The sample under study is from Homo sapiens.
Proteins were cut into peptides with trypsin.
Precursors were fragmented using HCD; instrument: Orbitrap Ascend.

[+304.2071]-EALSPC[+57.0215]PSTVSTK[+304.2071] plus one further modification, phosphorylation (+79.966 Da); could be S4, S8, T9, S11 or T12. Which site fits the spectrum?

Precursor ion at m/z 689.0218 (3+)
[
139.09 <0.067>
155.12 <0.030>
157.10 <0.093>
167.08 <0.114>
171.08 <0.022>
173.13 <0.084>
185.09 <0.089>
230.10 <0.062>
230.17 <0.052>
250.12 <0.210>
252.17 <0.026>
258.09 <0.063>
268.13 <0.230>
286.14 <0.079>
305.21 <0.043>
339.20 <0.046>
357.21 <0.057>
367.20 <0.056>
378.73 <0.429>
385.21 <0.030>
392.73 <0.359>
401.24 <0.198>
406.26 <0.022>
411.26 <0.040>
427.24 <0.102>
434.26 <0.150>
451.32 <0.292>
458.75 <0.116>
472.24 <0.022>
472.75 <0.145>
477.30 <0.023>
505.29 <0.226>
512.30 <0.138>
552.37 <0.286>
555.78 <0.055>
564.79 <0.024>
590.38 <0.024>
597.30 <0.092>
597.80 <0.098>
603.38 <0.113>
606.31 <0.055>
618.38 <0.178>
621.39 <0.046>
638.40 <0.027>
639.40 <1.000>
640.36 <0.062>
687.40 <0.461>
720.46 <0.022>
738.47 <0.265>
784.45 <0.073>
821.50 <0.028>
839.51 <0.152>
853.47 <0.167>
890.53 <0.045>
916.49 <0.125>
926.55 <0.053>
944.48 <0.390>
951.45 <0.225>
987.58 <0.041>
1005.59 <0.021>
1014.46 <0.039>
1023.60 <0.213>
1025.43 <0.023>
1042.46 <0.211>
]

S4 carries the modification: [+304.2071]-EALS[+79.9663]PC[+57.0215]PSTVSTK[+304.2071]. y7++ at 512.30, y7+ at 1023.60 and b6+ at 1042.46 will fit S4 but will not fit S8. S4, not T9, is consistent with y5+ at 839.51, y7+ at 1023.60 and b6+ at 1042.46. Ion evidence (y3+ at 639.40, y4+ at 738.47 and y7+ at 1023.60) fits S4, not S11.

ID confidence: 0.99
Fragment assignments: 639.40: y3+ | 687.40: b4-H3PO4+ | 944.48: b6-H3PO4+ | 451.32: y1+ | 552.37: y2+ | 738.47: y4+ | 268.13: int PST-H2O | 505.29: b2+ | 1023.60: y7+ | 1042.46: b6+ | 618.38: b3+ | 839.51: y5+ | 434.26: b1+ | 512.30: y7++ | 167.08: int PS-H2O | 157.10: int PS-CO | 185.09: int PS | 286.14: int PST | 784.45: b5-H3PO4+ | 258.09: int PC[+57.0215] | 230.10: int PC[+57.0215]-CO | 926.55: y6+ | 621.39: y3-H2O+ | 305.21: intact tag | 411.26: y5-H2O++ | 1014.46: a6+ | 385.21: int PSTV | 821.50: y5-H2O+ | 590.38: a3+ | 477.30: a2+ | 472.24: int PSTVS | 720.46: y4-H2O+ | 406.26: a1+ | 1005.59: y7-H2O+